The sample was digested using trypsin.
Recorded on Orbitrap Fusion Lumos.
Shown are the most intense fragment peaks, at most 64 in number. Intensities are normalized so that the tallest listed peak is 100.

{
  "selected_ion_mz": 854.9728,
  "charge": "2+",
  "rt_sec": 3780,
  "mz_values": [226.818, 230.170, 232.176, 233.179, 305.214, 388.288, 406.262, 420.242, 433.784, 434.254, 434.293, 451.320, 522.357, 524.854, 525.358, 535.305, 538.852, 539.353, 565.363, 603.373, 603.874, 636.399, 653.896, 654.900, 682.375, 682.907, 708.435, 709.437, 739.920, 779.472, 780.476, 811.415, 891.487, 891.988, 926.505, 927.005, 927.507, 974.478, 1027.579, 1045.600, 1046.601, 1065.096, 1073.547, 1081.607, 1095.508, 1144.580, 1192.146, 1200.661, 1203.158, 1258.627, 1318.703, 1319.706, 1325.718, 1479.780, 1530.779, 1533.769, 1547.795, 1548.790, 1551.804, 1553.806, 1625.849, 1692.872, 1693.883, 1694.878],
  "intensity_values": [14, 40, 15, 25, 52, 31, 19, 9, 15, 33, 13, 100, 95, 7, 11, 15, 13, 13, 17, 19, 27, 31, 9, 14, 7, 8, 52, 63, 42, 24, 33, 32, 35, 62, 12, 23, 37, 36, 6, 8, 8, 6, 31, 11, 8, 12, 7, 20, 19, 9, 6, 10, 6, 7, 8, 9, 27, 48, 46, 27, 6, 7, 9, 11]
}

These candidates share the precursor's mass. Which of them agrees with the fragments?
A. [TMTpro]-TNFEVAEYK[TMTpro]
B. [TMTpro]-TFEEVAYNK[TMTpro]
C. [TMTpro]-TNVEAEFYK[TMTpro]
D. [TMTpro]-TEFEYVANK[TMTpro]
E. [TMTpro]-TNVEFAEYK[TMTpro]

D, [TMTpro]-TEFEYVANK[TMTpro].

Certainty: 0.99
Fragment matches: {"305.214": "whole tag", "406.262": "b1", "434.293": "y1-NH3", "451.320": "y1", "535.305": "b2", "565.363": "y2", "636.399": "y3", "682.375": "b3", "811.415": "b4", "974.478": "b5", "1027.579": "y6", "1073.547": "b6", "1144.580": "b7", "1258.627": "b8"}